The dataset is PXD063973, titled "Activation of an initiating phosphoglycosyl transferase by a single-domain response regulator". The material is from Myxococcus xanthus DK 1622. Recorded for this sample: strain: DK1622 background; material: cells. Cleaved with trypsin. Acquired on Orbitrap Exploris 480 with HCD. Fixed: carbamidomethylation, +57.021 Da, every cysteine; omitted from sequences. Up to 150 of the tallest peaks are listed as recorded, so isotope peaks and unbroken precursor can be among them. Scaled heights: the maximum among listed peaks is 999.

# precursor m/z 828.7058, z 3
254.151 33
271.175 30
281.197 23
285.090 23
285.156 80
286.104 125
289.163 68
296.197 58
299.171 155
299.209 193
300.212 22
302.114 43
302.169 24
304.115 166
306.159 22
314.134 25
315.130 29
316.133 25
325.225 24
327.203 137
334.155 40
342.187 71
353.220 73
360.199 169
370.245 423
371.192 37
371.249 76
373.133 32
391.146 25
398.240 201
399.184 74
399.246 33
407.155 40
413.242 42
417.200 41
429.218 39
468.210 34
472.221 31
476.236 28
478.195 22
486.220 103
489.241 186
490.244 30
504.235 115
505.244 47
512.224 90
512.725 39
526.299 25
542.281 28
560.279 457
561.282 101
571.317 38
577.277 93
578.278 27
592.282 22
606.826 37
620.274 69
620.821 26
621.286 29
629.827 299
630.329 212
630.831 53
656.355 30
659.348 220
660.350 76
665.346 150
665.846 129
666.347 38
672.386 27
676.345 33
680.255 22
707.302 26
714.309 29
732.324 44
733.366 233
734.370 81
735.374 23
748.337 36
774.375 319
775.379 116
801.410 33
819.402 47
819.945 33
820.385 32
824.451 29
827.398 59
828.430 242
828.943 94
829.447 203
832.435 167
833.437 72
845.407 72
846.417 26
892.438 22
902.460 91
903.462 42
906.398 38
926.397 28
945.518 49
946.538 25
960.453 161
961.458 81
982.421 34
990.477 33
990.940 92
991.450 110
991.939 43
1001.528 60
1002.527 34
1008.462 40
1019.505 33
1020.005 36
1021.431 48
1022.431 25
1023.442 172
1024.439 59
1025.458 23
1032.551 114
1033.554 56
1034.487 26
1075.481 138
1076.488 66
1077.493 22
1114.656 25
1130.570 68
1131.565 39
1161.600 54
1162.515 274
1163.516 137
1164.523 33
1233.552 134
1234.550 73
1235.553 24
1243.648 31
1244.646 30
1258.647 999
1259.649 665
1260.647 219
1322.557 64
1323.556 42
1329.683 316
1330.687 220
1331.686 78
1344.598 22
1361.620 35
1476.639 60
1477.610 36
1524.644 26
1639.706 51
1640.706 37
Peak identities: 289.163 y2 | 360.199 y3 | 489.241 y4 | 560.279 y5 | 659.348 y6 | 774.375 y7 | 960.453 y8 | 1075.481 y9 | 1162.515 y10 | 1233.552 y11 | 1361.620 y12 | 1476.639 y13 | 1639.706 y14 | 990.940 y17(2+) | 304.115 b3 | 417.200 b4 | 504.235 b5 | 732.324 b7 | 845.407 b8 | 1008.462 b9 | 1524.644 b14 | 342.187 y3-H2O | 472.221 y4-NH3 | 1344.598 y12-NH3 | 982.421 y17-NH3(2+) | 1025.458 y18-H2O(2+) | 286.104 b3-H2O | 399.184 b4-H2O | 486.220 b5-H2O | 714.309 b7-H2O | 476.236 a5 | 302.169 int(TLS) | 315.130 int(DQA) | 316.133 int(SPM) | 371.192 int(VAEA) | 407.155 int(YDQ) | 429.218 int(LSPM) | 478.195 int(YDQA) | 620.274 int(PMLYD) | 748.337 int(PMLYDQ) | 490.244 y4 13C | 505.244 b5 13C | 561.282 y5 13C | 660.350 y6 13C | 775.379 y7 13C | 846.417 b8 13C | 961.458 y8 13C | 991.450 y17(2+) 13C | 1076.488 y9 13C | 1077.493 y9 13C2 | 1163.516 y10 13C | 1164.523 y10 13C2 | 1234.550 y11 13C | 1235.553 y11 13C2 | 1640.706 y14 13C
Interpretation: SDTLSPMLYDQASDWDVAEANR [0.99]
Elemental formula: C105H158N28O40S
Monoisotopic mass: 2483.0911 Da
Precursor error: +1.8 ppm
Bonds covered: 17 of 21
Protein: Oxidoreductase, aldo/keto reductase family (MXAN_4003, Q1D590)
Position in protein: 237-258
Species: Myxococcus xanthus
Probable second peptide in the scan: GLGVAPESLVGVCLER, charge 2, m/z 828.44; its peaks: 327.203 b4 | 398.240 b5 | 577.277 y4 | 676.345 y5 | 733.366 y6 | 824.451 b9 | 832.435 y7 | 945.518 y8 | 1032.551 y9 | 1161.600 y10 | 1258.647 y11 | 1329.683 y12